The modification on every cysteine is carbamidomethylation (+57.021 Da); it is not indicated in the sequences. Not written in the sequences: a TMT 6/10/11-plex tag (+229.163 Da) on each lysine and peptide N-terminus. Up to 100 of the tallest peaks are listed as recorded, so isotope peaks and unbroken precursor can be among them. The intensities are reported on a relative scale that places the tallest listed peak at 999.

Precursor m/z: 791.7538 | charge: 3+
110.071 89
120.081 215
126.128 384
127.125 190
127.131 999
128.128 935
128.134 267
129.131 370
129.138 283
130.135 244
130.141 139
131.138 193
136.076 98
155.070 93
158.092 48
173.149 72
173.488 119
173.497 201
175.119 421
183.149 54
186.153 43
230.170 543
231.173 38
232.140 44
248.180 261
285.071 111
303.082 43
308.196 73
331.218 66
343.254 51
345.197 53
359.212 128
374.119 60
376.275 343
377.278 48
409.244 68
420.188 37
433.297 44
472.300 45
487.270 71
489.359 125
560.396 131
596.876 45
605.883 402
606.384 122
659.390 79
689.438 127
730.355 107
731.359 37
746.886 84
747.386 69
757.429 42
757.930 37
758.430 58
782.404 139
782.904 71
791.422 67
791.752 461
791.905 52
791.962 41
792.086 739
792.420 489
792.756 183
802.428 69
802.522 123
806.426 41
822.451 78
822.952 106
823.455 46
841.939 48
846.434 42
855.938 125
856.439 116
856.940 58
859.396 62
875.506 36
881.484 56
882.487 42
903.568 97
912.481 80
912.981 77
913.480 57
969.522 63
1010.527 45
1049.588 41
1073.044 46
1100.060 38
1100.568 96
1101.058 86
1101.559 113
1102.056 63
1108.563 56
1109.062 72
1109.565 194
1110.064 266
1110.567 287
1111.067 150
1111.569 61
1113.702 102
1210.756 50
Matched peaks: 175.119 -> y1; 881.484 -> y7; 1010.527 -> y8; 822.451 -> y11²⁺; 359.212 -> b1; 487.270 -> b2; 730.355 -> b4; 859.396 -> b5; 746.886 -> b8²⁺; 782.404 -> b9²⁺; 855.938 -> b10²⁺; 912.481 -> b11²⁺; 1100.060 -> b14²⁺; 158.092 -> y1-NH3; 420.188 -> y3-NH3; 331.218 -> a1; 791.752 -> precursor³⁺; 120.081 -> immonium F; 230.170 -> cleaved tag; 126.128 -> tag reporter; 127.125 -> tag reporter; 127.131 -> tag reporter; 128.128 -> tag reporter; 128.134 -> tag reporter; 129.131 -> tag reporter; 129.138 -> tag reporter; 130.135 -> tag reporter; 130.141 -> tag reporter; 131.138 -> tag reporter; 231.173 -> cleaved tag isotope; 731.359 -> b4 isotope; 747.386 -> b8²⁺ isotope; 782.904 -> b9²⁺ isotope; 792.086 -> precursor³⁺ isotope; 792.420 -> precursor³⁺ 2nd isotope; 792.756 -> precursor³⁺ 3rd isotope; 822.952 -> y11²⁺ isotope; 823.455 -> y11²⁺ 2nd isotope; 856.439 -> b10²⁺ isotope; 856.940 -> b10²⁺ 2nd isotope; 882.487 -> y7 isotope; 912.981 -> b11²⁺ isotope; 913.480 -> b11²⁺ 2nd isotope; 1100.568 -> b14²⁺ isotope
ID: EQQDEFKEAFLLFDR
Posterior probability: 0.99
Modified residues: only the fixed ones | Chemical formula: C103[13C]8H167N23[15N]2O32 | Precursor mass error: -0.9 ppm | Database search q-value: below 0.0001 | Neutral mass: 2372.240 Da

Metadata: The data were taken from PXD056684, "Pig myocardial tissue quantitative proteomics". The material is from Sus scrofa domesticus. Digested with trypsin. Fragmentation was carried out by HCD, with Orbitrap Fusion as the instrument.